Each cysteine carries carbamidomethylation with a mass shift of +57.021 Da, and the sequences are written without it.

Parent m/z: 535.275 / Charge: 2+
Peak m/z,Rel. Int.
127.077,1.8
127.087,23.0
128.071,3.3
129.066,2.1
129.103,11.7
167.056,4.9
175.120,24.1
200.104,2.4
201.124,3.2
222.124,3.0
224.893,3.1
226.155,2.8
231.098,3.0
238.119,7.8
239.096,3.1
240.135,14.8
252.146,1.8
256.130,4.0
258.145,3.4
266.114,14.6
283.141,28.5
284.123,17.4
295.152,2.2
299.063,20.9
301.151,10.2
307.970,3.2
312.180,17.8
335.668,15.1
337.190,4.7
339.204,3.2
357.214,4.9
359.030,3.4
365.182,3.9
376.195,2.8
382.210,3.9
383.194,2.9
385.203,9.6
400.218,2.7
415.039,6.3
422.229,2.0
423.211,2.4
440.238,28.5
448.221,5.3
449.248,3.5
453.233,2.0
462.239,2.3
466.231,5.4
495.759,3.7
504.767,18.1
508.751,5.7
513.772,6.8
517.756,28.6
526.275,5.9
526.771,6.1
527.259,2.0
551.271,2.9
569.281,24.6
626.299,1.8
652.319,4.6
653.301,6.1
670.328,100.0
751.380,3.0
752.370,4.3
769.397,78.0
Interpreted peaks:
m/z 175.120: y1
m/z 201.124: int VT
m/z 231.098: int TE
m/z 283.141: b2-H2O
m/z 284.123: b2-NH3
m/z 295.152: y2-NH3
m/z 301.151: b2
m/z 312.180: y2
m/z 335.668: y5++
m/z 376.195: y6-H2O++
m/z 382.210: b3-H2O
m/z 383.194: b3-NH3
m/z 385.203: y6++
m/z 400.218: b3
m/z 422.229: y3-H2O
m/z 423.211: y3-NH3
m/z 440.238: y3
m/z 448.221: b7++
m/z 449.248: y7++
m/z 526.275: precursor-H2O++
m/z 551.271: y4-H2O
m/z 569.281: y4
m/z 652.319: y5-H2O
m/z 653.301: y5-NH3
m/z 670.328: y5
m/z 751.380: y6-H2O
m/z 752.370: y6-NH3
m/z 769.397: y6
Proposed sequence: [Carbamyl]-EKVTEQHR, very likely
Elemental formula: C43H72N16O16 | Calculated monoisotopic mass: 1068.5312 Da | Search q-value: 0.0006 | Source protein: Insulin-like growth factor-binding protein 2 (IGFBP2, P18065) | Species: Homo sapiens | Measured neutral mass: 1068.535 Da | Order not shown by the fragments: none

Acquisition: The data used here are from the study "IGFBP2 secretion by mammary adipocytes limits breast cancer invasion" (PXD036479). Taxon: Homo sapiens. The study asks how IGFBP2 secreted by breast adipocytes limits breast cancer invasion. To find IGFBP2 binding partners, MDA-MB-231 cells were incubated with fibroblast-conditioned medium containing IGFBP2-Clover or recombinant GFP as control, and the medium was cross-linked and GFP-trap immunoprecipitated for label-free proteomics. Conditioned medium cross-linked with DTBP, GFP-trap pull-down, on-bead reduction/alkylation and trypsin digestion, C18 desalting; 50-min gradient LC-MS/MS on Q Exactive HF; label-free quantification in Proteome Discoverer 2.5. Sample details: material: conditioned medium; extract: GFP-trap immunoprecipitation after DTBP cross-linking. Digested with trypsin. Fragmentation was carried out by HCD, with Q Exactive HF as the instrument.